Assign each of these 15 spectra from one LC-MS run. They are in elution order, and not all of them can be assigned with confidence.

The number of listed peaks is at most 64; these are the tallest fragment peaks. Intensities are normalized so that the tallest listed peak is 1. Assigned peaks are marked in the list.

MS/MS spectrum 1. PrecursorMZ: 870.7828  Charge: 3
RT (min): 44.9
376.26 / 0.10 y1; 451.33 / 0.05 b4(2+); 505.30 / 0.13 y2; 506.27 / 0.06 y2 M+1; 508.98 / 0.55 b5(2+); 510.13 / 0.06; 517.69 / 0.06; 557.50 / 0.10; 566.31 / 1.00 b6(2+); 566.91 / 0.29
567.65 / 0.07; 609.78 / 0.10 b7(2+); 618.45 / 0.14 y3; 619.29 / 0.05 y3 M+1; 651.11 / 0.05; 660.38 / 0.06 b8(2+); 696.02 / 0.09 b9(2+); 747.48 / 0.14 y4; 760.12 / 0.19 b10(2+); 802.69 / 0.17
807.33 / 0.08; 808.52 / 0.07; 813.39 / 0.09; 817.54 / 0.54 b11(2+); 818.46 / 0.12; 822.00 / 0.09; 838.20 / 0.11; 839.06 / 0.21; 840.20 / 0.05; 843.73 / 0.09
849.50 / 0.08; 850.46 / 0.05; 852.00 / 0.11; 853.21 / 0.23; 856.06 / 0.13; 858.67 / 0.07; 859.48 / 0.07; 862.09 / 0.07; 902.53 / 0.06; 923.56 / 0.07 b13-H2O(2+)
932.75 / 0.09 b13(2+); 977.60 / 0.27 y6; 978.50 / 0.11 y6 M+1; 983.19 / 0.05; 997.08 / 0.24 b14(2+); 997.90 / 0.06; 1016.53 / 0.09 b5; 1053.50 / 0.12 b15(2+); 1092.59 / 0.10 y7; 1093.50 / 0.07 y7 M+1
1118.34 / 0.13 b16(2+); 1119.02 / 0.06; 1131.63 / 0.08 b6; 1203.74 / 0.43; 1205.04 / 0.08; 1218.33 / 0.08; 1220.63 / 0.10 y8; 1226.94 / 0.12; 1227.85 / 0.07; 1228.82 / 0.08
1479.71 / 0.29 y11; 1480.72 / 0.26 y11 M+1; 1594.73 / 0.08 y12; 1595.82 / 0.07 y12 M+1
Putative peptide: (tmt)-K(tmt)QGEDN(deam)STAQDTEELEK(tmt)
Estimated confidence: 98%

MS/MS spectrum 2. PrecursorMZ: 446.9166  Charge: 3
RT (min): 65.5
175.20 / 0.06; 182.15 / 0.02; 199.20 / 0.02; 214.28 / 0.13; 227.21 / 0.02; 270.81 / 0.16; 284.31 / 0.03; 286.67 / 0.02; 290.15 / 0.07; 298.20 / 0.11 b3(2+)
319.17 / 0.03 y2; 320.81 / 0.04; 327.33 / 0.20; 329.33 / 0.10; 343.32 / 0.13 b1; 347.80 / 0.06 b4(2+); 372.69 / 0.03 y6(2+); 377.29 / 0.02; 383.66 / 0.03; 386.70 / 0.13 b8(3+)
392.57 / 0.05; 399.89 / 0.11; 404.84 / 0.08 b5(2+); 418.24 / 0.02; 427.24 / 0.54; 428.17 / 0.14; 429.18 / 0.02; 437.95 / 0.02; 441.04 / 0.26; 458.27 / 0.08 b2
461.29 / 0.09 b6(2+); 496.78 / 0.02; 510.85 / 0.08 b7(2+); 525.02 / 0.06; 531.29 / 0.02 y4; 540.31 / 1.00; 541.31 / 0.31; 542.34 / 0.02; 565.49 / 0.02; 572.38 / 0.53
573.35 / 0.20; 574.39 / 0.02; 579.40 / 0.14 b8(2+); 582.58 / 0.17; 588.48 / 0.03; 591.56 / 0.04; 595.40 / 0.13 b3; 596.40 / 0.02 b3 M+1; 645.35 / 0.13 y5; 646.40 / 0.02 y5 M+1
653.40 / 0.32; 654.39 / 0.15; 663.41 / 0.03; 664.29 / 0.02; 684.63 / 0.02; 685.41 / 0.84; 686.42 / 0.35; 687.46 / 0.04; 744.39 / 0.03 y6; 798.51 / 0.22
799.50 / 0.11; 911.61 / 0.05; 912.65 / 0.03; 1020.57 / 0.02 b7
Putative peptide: (tmt)-LDHVNIVHY
Estimated confidence: 90%
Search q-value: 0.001
Termini: one end was not made by the enzyme

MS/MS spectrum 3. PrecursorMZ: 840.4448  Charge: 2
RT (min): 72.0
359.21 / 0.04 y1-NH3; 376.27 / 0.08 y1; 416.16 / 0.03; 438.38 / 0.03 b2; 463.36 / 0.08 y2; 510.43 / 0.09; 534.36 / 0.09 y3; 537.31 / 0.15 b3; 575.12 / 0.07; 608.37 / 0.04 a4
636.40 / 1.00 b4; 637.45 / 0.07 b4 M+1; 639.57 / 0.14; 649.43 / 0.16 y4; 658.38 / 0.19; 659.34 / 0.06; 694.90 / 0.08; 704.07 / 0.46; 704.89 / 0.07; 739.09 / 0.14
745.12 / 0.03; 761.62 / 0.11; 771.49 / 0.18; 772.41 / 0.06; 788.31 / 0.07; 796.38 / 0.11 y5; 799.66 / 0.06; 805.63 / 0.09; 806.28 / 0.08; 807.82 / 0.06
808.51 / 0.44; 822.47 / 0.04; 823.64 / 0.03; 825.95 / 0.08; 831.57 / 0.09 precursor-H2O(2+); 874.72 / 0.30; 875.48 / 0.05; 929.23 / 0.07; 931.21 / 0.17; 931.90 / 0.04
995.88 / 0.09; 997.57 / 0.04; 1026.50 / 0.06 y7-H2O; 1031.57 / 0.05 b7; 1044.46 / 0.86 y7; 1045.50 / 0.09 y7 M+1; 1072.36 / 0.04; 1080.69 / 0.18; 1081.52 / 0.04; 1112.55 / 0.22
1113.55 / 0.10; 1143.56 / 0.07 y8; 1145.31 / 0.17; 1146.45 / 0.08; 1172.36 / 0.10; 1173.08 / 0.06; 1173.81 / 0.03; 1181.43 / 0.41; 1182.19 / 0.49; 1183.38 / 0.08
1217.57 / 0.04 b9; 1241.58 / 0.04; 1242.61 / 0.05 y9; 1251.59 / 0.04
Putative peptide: (tmt)-AHVVPC(triox)FDASK(tmt)
Estimated confidence: 90%
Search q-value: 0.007

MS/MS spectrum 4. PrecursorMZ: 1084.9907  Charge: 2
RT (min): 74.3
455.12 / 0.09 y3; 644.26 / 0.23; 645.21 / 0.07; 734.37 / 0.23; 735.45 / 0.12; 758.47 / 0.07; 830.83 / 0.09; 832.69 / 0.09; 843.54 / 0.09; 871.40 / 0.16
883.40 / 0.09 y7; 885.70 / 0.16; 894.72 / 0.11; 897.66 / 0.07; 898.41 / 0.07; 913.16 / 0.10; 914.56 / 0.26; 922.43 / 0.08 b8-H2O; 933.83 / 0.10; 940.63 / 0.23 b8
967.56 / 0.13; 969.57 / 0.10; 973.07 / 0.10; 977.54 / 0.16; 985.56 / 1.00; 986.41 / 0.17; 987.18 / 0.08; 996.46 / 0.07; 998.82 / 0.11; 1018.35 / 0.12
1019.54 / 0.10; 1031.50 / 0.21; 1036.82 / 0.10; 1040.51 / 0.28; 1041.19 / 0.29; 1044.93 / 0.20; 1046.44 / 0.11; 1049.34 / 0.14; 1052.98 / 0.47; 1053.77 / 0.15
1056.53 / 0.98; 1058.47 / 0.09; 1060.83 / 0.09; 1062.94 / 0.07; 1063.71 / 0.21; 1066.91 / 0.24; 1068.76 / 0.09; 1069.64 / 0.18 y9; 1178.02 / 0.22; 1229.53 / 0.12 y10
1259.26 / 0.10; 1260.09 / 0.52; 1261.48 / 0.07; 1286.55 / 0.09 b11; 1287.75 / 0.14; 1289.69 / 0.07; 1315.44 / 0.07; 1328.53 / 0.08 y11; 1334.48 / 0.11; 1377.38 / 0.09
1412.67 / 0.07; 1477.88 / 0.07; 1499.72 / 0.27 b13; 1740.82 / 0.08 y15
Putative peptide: (tmt)-AGAPDEAVC(cam)GENVSQIYC(cam)
Estimated confidence: 85%
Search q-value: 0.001
Termini: one end was not made by the enzyme

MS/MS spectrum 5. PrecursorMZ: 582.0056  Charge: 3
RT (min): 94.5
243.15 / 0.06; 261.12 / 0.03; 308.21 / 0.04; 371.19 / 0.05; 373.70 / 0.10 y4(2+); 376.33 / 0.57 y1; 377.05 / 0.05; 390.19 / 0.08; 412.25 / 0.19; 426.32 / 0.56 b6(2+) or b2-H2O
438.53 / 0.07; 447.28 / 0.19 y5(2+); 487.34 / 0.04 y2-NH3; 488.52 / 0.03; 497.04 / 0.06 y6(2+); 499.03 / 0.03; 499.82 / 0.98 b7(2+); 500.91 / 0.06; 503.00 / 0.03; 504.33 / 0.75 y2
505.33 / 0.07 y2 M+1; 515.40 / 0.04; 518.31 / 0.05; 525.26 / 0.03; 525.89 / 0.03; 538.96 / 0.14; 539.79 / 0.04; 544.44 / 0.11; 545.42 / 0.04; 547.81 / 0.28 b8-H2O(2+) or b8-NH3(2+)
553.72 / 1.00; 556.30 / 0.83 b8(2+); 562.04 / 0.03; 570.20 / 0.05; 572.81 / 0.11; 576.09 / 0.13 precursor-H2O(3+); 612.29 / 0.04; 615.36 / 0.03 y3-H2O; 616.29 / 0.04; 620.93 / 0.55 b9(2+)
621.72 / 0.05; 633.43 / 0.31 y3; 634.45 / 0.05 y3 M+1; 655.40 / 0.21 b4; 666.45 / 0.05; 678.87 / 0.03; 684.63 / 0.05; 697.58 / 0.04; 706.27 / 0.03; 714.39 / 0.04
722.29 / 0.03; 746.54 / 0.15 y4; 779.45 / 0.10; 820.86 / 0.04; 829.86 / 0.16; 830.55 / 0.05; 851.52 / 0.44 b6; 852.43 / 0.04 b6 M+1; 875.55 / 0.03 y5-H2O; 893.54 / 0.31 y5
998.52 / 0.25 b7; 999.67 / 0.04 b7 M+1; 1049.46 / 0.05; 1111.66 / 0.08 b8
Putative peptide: (tmt)-DVPNPVFLEQK(tmt)
Estimated confidence: 99%
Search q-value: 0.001
Termini: one end was not made by the enzyme

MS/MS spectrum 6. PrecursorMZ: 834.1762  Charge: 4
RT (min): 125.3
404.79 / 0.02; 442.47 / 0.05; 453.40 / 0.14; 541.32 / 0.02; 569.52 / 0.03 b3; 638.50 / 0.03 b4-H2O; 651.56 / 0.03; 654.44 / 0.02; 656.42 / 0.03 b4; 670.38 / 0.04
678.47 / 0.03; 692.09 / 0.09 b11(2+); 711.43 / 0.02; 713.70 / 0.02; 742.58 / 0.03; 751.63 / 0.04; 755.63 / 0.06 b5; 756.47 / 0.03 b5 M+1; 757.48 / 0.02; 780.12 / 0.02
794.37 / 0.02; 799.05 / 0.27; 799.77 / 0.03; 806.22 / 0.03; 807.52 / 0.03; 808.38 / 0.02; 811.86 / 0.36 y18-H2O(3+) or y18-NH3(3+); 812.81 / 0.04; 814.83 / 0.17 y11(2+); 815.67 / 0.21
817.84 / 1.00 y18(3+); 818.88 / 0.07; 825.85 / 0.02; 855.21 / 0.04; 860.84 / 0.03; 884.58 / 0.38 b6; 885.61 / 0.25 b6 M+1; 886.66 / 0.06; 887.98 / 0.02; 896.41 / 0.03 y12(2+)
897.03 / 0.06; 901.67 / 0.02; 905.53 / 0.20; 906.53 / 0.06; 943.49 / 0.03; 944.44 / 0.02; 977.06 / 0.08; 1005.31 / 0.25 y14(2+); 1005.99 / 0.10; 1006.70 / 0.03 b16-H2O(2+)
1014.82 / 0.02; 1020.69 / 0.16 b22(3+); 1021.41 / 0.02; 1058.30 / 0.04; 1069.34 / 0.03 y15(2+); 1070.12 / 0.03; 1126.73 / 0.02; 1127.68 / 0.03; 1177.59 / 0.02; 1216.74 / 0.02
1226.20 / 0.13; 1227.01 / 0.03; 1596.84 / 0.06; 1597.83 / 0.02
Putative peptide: (tmt)-ILLSVEPTDQGC(cam)YPLNNHLFC(cam)K(tmt)PC(cam)
Estimated confidence: 90%
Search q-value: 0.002
Termini: one end was not made by the enzyme

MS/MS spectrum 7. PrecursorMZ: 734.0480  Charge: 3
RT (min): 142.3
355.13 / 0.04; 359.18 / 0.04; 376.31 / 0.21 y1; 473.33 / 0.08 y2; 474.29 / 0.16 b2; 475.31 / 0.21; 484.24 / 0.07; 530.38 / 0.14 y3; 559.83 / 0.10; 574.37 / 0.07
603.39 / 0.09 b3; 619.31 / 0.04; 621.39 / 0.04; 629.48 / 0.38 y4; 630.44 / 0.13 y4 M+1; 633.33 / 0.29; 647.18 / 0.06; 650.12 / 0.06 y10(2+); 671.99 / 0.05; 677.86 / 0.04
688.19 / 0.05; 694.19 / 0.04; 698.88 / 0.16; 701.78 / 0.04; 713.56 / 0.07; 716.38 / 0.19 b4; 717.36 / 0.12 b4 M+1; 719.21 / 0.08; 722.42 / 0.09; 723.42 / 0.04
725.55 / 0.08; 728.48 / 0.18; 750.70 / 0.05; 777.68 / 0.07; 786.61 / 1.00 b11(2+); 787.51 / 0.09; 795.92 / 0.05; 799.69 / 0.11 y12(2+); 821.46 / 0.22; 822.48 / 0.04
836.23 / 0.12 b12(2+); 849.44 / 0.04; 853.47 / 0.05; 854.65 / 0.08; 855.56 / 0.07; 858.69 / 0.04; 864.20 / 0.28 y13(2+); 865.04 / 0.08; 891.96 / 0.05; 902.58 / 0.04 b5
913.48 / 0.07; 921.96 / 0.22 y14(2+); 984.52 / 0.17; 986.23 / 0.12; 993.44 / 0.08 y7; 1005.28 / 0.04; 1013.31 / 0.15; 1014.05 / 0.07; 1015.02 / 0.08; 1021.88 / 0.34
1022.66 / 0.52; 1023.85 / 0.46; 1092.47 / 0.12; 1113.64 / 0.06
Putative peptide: (tmt)-EDELWASFLNDVGPK(tmt) with a sodium ion in place of a proton (+21.982 Da); the site is not settled
Estimated confidence: 90%

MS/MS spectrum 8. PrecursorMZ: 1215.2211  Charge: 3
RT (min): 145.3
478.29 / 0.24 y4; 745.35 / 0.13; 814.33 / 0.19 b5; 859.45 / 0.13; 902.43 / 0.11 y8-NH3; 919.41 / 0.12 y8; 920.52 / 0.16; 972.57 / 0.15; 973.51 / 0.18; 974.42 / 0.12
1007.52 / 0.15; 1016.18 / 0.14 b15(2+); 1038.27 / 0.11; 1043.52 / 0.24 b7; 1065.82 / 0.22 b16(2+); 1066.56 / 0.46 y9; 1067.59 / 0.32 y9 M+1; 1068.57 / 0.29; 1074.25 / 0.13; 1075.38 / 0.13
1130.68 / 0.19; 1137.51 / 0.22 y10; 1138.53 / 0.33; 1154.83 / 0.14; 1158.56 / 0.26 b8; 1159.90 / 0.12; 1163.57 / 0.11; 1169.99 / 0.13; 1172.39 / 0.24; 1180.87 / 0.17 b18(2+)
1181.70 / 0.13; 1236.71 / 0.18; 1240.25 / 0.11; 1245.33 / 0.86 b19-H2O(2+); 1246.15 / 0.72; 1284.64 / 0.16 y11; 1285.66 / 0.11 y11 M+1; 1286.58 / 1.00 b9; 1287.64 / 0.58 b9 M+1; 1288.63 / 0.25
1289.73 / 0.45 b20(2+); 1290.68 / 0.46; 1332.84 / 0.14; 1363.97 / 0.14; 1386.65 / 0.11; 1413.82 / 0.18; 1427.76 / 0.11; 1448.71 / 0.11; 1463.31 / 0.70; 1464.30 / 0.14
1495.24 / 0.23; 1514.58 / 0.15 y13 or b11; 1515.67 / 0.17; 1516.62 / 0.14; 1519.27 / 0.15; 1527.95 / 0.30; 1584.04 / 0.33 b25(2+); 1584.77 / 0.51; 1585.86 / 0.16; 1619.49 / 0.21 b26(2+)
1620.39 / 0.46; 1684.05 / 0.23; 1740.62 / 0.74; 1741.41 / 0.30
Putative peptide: (tmt)-PEETQTQDQPMEEEEVETFAFQAEIAQLM(ox)
Estimated confidence: 90%
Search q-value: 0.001
Termini: one end was not made by the enzyme

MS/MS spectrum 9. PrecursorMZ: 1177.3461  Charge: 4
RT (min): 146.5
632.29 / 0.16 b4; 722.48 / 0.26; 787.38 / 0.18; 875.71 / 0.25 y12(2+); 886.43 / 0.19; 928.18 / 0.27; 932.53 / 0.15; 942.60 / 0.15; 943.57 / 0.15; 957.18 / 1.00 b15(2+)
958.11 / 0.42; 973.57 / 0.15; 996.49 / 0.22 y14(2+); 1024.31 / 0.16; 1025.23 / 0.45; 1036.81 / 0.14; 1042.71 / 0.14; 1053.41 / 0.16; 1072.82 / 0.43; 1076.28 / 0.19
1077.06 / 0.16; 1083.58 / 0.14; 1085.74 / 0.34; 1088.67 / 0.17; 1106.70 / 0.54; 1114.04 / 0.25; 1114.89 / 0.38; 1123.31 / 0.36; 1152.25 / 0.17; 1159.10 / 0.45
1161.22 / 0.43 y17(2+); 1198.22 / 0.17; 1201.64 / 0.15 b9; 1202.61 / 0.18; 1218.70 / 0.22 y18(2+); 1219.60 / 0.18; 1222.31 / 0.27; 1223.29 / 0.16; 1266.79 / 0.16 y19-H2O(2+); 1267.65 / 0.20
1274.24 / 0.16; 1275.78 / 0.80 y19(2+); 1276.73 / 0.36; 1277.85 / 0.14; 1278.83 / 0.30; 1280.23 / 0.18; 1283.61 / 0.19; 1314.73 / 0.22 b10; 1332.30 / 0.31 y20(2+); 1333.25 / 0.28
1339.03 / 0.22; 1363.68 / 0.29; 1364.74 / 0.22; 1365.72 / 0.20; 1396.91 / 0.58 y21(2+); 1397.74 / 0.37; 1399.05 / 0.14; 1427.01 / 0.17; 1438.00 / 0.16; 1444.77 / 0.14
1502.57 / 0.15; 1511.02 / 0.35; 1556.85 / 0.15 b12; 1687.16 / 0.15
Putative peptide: (tmt)-EVSSPDDLELELENLEINDDTLELEGGDEAEDLTK(tmt)K(tmt) picked at isotope +2
Estimated confidence: 90%

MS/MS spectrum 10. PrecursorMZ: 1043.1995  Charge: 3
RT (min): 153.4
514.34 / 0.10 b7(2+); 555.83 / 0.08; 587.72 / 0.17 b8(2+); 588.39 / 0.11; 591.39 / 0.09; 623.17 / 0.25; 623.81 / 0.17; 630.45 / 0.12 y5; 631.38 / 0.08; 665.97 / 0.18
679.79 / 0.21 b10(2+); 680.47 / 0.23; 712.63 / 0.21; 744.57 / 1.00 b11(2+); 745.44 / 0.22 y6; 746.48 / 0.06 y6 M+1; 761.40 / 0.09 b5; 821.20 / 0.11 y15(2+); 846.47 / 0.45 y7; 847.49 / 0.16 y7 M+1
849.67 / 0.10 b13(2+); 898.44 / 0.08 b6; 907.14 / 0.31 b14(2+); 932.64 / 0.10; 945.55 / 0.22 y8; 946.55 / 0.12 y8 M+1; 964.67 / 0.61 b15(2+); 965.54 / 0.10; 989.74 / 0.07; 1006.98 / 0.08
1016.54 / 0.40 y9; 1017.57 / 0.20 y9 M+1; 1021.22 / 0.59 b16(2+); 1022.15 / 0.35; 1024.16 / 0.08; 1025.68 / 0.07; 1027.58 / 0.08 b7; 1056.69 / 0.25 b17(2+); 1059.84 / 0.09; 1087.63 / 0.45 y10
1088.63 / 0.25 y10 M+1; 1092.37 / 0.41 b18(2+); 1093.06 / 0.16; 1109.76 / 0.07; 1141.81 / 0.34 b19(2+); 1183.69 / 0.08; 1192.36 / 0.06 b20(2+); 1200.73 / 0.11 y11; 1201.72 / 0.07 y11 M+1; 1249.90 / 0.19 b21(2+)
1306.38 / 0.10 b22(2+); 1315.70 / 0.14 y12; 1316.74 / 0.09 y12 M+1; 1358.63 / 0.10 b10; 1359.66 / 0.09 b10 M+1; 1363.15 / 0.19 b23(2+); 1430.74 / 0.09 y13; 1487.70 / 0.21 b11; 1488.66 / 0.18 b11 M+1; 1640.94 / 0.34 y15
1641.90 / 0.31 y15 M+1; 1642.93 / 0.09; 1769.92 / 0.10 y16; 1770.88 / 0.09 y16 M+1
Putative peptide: (tmt)-Q(-nh3)GSLYHEM(ox)AIEPLDDIAAVTDILTQR
Estimated confidence: 70%

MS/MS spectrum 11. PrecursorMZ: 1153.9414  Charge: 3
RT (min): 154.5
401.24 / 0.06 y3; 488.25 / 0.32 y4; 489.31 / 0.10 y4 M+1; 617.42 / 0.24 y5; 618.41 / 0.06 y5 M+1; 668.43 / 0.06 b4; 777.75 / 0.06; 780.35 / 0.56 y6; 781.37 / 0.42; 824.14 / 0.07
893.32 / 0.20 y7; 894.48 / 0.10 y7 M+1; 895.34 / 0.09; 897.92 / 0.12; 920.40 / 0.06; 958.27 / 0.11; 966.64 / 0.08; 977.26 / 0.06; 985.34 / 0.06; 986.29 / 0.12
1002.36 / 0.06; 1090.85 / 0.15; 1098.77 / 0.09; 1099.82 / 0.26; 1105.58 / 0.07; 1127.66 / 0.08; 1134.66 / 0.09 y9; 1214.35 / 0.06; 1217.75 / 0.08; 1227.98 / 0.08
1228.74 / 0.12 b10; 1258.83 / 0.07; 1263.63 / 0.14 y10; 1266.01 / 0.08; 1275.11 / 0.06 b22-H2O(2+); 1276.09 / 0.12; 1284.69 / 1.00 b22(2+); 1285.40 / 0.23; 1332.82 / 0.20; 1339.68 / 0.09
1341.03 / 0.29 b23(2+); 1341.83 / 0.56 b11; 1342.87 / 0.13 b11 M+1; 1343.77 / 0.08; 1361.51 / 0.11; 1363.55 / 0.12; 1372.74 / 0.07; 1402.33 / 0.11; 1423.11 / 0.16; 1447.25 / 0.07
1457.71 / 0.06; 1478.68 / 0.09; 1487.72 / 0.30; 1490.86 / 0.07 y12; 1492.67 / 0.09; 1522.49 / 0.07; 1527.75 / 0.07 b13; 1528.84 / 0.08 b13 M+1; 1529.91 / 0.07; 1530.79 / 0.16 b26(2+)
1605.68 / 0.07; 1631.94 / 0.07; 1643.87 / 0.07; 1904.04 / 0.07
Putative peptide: (tmt)-VLILDDATSALDANSQLQVEQLLYESPER
Estimated confidence: 90%
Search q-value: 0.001
Termini: one end was not made by the enzyme

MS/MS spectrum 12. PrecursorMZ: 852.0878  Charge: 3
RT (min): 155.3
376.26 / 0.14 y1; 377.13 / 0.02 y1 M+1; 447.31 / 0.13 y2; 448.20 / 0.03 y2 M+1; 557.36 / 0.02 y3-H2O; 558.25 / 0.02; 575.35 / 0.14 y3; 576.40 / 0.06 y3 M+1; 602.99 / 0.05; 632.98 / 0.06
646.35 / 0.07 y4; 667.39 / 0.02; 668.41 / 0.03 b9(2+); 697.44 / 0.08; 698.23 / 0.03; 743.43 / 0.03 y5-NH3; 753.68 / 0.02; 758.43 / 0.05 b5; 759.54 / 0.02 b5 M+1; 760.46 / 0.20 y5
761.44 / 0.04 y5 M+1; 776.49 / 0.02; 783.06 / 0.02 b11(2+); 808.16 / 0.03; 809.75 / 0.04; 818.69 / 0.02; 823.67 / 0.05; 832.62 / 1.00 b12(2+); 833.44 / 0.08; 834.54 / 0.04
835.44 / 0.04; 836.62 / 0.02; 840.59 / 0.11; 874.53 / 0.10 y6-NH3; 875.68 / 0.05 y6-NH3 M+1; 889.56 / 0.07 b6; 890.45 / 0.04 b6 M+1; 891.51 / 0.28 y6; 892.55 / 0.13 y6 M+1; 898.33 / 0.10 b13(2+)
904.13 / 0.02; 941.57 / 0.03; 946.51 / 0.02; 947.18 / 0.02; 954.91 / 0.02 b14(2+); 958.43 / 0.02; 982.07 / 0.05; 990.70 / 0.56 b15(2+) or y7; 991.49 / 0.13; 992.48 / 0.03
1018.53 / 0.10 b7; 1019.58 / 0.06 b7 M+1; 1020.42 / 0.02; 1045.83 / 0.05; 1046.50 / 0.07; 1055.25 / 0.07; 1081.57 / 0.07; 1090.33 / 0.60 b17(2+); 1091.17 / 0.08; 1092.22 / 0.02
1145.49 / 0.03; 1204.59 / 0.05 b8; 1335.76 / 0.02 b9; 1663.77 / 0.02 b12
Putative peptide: (tmt)-SVNEVMEWMNN(deam)VMNAQAK(tmt)
Estimated confidence: 45%
Alternatives: (tmt)-SVNEVMEWMN(deam)NVMNAQAK(tmt) - 45%
These differ only in where the modification sits.

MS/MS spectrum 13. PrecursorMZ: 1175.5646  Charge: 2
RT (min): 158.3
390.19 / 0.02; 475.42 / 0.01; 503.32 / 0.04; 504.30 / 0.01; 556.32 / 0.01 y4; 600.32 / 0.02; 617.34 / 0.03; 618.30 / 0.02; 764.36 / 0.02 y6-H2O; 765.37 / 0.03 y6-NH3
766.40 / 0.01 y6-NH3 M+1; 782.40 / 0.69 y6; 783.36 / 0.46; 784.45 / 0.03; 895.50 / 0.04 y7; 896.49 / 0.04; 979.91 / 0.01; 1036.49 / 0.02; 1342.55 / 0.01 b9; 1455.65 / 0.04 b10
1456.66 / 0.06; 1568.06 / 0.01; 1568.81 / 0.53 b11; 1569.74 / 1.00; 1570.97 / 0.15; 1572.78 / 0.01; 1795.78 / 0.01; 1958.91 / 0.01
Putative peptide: (tmt)-VFIM(ox)DSC(cam)DELIPEYLNF
Estimated confidence: 90%
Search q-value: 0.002
Termini: one end was not made by the enzyme

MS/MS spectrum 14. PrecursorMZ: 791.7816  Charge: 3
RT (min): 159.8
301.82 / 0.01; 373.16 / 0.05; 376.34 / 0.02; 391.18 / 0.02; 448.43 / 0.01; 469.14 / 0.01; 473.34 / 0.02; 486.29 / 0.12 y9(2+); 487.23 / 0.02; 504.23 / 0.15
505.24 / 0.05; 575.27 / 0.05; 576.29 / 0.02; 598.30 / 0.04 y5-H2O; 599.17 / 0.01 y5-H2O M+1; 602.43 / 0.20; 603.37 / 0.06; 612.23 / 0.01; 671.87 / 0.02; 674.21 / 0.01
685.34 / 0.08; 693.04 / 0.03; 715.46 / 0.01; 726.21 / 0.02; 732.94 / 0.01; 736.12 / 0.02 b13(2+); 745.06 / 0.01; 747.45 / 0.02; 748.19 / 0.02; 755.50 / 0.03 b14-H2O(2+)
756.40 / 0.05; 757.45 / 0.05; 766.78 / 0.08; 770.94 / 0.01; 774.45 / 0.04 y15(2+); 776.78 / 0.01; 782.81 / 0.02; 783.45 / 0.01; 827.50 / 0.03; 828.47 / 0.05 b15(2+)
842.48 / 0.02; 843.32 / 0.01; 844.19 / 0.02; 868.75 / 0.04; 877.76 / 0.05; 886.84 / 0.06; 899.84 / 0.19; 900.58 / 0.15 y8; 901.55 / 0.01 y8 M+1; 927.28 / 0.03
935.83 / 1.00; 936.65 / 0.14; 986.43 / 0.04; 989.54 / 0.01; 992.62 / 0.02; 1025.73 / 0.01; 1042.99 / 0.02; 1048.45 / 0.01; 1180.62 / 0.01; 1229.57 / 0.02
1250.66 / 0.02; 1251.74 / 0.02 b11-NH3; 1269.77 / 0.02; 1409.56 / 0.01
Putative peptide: (tmt)-GVLPRAGGAFLMAGQVAEQLR picked at isotope +3
Estimated confidence: 95%

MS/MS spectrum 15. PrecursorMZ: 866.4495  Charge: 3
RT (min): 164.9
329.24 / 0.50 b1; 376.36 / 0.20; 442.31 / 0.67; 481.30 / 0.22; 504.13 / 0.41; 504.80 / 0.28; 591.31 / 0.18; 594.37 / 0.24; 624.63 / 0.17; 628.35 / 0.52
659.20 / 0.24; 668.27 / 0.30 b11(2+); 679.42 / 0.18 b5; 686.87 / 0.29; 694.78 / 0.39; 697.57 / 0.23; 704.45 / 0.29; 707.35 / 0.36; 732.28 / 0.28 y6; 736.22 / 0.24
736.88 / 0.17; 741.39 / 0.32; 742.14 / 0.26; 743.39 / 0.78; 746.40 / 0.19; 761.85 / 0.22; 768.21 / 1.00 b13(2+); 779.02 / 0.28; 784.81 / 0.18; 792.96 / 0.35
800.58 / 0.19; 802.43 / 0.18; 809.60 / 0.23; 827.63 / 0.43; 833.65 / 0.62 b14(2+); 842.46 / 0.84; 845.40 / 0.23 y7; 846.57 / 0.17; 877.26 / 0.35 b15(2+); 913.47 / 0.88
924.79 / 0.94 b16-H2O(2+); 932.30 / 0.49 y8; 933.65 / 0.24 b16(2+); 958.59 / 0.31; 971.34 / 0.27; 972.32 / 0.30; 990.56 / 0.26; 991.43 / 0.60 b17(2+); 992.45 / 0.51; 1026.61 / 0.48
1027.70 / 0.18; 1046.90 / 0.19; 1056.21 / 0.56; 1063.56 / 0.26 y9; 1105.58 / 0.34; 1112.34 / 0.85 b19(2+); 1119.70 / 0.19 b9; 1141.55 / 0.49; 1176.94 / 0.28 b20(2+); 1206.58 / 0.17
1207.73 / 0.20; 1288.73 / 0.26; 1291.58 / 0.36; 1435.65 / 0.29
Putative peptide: (tmt)-VPGPVQQALQSAEMSLDEIEQV
Estimated confidence: 90%
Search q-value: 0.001
Termini: one end was not made by the enzyme

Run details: The sample was sourced from Homo sapiens. Digestion was done with trypsin. Fragmentation: CID; instrument: Orbitrap Fusion Lumos. Expect fragment mass errors of up to 0.5 m/z.